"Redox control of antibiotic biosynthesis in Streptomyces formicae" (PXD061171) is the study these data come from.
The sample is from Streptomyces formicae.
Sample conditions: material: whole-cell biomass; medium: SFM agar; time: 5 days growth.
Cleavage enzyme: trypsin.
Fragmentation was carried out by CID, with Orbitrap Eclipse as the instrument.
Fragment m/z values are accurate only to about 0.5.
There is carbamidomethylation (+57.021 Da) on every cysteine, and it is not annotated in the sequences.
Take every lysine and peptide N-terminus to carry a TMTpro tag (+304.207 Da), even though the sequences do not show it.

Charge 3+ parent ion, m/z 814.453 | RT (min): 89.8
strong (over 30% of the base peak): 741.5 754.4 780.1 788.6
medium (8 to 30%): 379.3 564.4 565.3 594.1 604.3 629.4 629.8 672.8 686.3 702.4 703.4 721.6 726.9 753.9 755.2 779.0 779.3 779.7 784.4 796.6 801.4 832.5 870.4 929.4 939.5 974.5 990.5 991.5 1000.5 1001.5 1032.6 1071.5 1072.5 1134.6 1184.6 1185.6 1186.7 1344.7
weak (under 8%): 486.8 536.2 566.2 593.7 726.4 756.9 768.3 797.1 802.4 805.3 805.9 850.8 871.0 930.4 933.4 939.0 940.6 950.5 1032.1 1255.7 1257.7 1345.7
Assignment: LSVVETGPVALAAQVHADGFR, probability 0.99
PTMs: only the fixed ones; Calculated monoisotopic mass: 2440.3399 Da; Protein: Putative ROK-family transcriptional regulator (KY5_0858c, A0A291Q308); Location: 88-108; Protein's organism: Streptomyces formicae; Neutral mass: 2440.337 Da
Interpreted peaks:
379.3	y(3)
536.2	y(10)²⁺
565.3	y(5)
566.2	y(5) isotope
604.3	b(3)
629.4	b(10)²⁺
702.4	y(6)
721.6	b(12)²⁺
726.4	y(14)²⁺
754.4	y(15)²⁺
756.9	b(13)²⁺
784.4	y(7)-NH3
801.4	y(7)
805.9	y(16)²⁺
832.5	b(5)
870.4	b(15)²⁺ or y(17)²⁺
929.4	y(8)
930.4	y(8) isotope
933.4	b(6)
939.5	b(16)²⁺
974.5	b(17)²⁺
990.5	b(7)
991.5	b(7) isotope
1000.5	y(9)
1001.5	y(9) isotope
1032.1	b(18)²⁺
1071.5	y(10)
1072.5	y(10) isotope
1184.6	y(11)
1186.7	b(9)
1255.7	y(12)
1257.7	b(10)